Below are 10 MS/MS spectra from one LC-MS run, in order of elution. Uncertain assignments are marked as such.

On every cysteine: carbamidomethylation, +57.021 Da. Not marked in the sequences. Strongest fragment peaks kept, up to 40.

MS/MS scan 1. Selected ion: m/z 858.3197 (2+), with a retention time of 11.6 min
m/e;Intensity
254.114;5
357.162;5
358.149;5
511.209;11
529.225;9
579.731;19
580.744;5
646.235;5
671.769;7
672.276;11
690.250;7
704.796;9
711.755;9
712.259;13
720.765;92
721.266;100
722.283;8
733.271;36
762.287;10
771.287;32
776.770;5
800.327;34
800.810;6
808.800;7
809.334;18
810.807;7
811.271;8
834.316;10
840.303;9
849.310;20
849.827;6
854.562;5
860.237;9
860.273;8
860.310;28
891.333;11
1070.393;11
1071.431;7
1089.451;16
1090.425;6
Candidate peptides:
1) SSTPSS(+79.97)PTGTSSSDSGGH - high
Mods: phosphorylation on S6
Matched intensity: 69%
Bonds covered: 7 of 17
Marked peaks: 529.225 b6-H3PO4+, 579.731 y13-H3PO4++, 646.235 y7+, 671.769 y15-H3PO4++, 672.276 y15-H3PO4++ M+1, 711.755 y15-H2O++, 712.259 y15-H2O++ M+1, 720.765 y15++, 721.266 y15++ M+1, 733.271 y8+, 762.287 y16-H2O++, 771.287 y16++, 809.334 precursor-H3PO4++, 834.316 y9+, 849.310 precursor-H2O++, 891.333 y10+, 1070.393 b11+, 1071.431 y12-H2O+, 1089.451 y12+

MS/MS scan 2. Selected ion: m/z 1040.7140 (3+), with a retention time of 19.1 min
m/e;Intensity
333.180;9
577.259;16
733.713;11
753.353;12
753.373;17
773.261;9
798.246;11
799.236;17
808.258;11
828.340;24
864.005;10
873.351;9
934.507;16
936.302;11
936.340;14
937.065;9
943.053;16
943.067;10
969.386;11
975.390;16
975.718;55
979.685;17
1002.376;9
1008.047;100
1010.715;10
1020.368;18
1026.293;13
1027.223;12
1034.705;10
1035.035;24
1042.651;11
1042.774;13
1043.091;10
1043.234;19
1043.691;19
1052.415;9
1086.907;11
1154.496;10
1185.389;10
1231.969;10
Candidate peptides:
1) SPEGPREEEAAGGEEES(+79.97)PDS(+79.97)S(+79.97)PHGEASR - very low
2) S(+79.97)PEGPREEEAAGGEEES(+79.97)PDSS(+79.97)PHGEASR - very low
Same sequence; the site is what is uncertain.
Marked peaks, taking the likeliest candidate: 577.259 b11++, 733.713 y12++, 753.353 b7+, 753.373 y7+, 798.246 y13++, 936.340 y25+++, 1008.047 precursor-H3PO4+++, 1034.705 precursor-H2O+++, 1035.035 precursor-NH3+++

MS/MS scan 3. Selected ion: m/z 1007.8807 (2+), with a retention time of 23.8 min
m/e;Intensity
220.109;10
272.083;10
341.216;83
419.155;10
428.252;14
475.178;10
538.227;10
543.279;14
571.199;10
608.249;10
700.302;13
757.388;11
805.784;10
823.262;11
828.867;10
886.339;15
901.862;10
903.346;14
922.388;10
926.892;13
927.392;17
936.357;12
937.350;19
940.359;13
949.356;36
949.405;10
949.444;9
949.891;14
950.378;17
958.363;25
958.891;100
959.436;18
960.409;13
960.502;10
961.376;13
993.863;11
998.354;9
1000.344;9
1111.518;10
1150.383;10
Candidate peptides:
1) PM(+15.99)KDETFGEY(+79.97)SDNEEK - very low
2) PM(+15.99)KDETFGEYS(+79.97)DNEEK - very low
Same sequence; the site is what is uncertain.
Marked peaks, taking the likeliest candidate: 700.302 b6-H2O+, 805.784 b13++, 922.388 b8+, 958.891 precursor-H3PO4++, 1150.383 y9+

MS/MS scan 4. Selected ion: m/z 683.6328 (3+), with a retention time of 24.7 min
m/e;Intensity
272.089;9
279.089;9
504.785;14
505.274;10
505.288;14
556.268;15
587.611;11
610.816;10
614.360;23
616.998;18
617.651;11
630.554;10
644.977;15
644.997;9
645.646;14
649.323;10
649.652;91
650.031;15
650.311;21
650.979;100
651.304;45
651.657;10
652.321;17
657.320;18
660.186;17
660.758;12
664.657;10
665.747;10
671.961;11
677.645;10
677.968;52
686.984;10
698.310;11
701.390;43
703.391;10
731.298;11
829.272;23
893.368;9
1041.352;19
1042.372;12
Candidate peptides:
1) SS(+79.97)DSERSPDLGHSTQIPR - very low
2) SSDSERS(+79.97)PDLGHSTQIPR - very low
3) SSDS(+79.97)ERSPDLGHSTQIPR - very low
4) S(+79.97)SDSERSPDLGHSTQIPR - very low
Same sequence; the site is what is uncertain.
Marked peaks, taking the likeliest candidate: 272.089 b3-H3PO4+, 504.785 y9++, 505.288 y9++ M+1, 610.816 y11++, 614.360 y5+, 650.979 precursor-H3PO4+++, 665.747 b12-H2O++, 677.645 precursor-H2O+++, 677.968 precursor-NH3+++, 701.390 y6+, 731.298 b7-H3PO4+, 829.272 b7+, 1041.352 b9+

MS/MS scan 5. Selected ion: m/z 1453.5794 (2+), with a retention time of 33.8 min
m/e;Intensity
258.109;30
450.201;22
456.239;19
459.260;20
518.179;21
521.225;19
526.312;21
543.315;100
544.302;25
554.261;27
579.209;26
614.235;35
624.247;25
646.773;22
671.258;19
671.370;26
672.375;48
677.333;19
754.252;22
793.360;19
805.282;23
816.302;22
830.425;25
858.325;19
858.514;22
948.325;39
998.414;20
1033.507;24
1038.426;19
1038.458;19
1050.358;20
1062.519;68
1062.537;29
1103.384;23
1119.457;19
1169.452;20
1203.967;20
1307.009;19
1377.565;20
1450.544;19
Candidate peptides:
1) GS(+79.97)GTEEANEDMEEQQQPMYQPTPTK isolated at M+1 - very low
2) GSGT(+79.97)EEANEDMEEQQQPMYQPTPTK isolated at M+1 - very low
Same sequence; the site is what is uncertain.
Marked peaks, taking the likeliest candidate: 543.315 y5+, 614.235 b7-H3PO4+, 671.370 y6+, 672.375 y6+ M+1, 1062.537 y9+, 1103.384 b11-H3PO4+

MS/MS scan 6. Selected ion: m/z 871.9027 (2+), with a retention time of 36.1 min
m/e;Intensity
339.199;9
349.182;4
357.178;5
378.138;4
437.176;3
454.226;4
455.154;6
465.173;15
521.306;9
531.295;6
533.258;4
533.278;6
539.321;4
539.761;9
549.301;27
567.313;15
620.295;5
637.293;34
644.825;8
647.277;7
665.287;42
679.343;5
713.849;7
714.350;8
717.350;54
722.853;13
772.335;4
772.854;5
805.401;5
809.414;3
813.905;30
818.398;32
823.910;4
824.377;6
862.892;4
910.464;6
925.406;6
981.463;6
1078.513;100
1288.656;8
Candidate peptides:
1) TVSS(+79.97)PIPYTPSPSSSR - high
Mods: phosphorylation on S4
Matched intensity: 73%
Bonds covered: 7 of 15
Marked peaks: 349.182 y3+, 357.178 b4-H3PO4+, 378.138 S(+79.97)PI internal, 454.226 b5-H3PO4+, 455.154 b4+, 465.173 SS(+79.97)PI internal, 539.761 y10++, 567.313 b6-H3PO4+, 620.295 y6+, 637.293 a6+, 644.825 y12++, 647.277 b6-H2O+, 665.287 b6+, 679.343 y13-H3PO4++, 717.350 y7+, 722.853 y14-H3PO4++, 818.398 y8+, 862.892 precursor-H2O++, 925.406 b8+, 981.463 y9+, 1078.513 y10+, 1288.656 y12+

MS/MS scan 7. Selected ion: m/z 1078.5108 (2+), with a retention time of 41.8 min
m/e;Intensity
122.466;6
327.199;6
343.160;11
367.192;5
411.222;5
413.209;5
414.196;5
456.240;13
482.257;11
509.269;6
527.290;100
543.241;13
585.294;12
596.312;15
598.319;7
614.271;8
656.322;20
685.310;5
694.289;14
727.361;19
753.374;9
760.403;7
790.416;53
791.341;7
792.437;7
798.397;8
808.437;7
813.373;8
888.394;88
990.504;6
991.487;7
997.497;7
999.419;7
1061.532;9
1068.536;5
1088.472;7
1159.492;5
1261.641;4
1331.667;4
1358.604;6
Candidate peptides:
1) ALAAEAEAAAQAAEPPS(+79.97)PPASR - very high
Mods: phosphorylation on S17
Matched intensity: 58%
Bonds covered: 10 of 21
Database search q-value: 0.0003
Marked peaks: 327.199 b4+, 343.160 AAEA internal, 413.209 y4-NH3+, 456.240 b5+, 509.269 b6-H2O+, 596.312 y6-H3PO4+, 656.322 b7+, 694.289 y6+, 727.361 b8+, 790.416 y8-H3PO4+, 791.341 y7+, 798.397 b9+, 888.394 y8+, 990.504 y10-H3PO4+, 997.497 b11+, 999.419 y9-H2O+, 1061.532 y11-H3PO4+, 1068.536 b12+, 1088.472 y10+, 1331.667 y14-H3PO4+, 1358.604 y13+

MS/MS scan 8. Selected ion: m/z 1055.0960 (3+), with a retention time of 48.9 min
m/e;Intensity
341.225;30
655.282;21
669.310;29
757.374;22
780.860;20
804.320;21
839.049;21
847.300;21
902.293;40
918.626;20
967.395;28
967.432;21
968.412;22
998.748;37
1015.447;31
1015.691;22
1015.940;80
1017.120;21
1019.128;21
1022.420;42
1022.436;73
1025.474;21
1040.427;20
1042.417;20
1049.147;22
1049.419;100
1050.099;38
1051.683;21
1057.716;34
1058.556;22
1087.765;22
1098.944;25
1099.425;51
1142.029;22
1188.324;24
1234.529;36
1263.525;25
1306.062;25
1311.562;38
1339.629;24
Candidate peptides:
1) LSSSS(+79.97)PGATVS(+79.97)PSSS(+79.97)DAEYDKLPDADLAR - very low
2) LSSSS(+79.97)PGATVS(+79.97)PSS(+79.97)SDAEYDKLPDADLAR - very low
3) LSSSS(+79.97)PGATVS(+79.97)PS(+79.97)SSDAEYDKLPDADLAR - very low
4) LSSSS(+79.97)PGATVS(+79.97)PSSSDAEY(+79.97)DKLPDADLAR - very low
Same sequence; the site is what is uncertain.
Marked peaks, taking the likeliest candidate: 669.310 b8-H3PO4+, 757.374 y7+, 1015.447 y18++, 1022.436 precursor-H3PO4+++, 1049.419 precursor-NH3+++, 1098.944 y19++, 1234.529 y22++, 1311.562 y24++

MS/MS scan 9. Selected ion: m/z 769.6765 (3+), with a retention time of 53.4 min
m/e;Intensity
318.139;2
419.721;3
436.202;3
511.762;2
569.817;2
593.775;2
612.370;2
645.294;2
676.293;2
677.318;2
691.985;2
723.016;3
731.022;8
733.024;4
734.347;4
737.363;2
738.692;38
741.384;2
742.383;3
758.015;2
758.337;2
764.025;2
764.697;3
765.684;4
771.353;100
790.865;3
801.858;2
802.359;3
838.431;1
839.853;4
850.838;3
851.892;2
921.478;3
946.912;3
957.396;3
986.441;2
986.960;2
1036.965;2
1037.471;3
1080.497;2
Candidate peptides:
1) FSTGSDLGHWVTT(+79.97)PPDIPGSR - moderate
2) FSTGSDLGHWVT(+79.97)TPPDIPGSR - very low
Same sequence; the site is what is uncertain.
Marked peaks, taking the likeliest candidate: 318.139 b3-H2O+, 419.721 y8++, 511.762 y10-H3PO4++, 741.384 y7+, 838.431 y8+, 921.478 y9-H3PO4+, 986.441 y18++, 1036.965 y19++, 1037.471 y19++ M+1, 1080.497 y20++

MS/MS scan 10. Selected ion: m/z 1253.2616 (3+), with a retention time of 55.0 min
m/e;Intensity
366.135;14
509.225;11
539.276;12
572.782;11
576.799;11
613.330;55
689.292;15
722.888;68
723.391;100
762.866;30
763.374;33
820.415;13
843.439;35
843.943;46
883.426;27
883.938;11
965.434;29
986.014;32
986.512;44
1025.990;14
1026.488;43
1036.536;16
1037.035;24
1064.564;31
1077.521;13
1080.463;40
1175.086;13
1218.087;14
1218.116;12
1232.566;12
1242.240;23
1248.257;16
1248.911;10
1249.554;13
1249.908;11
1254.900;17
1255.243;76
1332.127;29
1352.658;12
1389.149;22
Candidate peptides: unknown

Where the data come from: Sample species: Homo sapiens. Proteogenomic study of adenocarcinoma of the esophagogastric junction (AEG), profiling the proteome and phosphoproteome of tumor tissues and paired normal adjacent tissues from 103 untreated patients. Tumor versus normal differences and proteomic subtypes of tumors were examined. Enzymatic digestion was performed using trypsin. Instrument used: autoflex.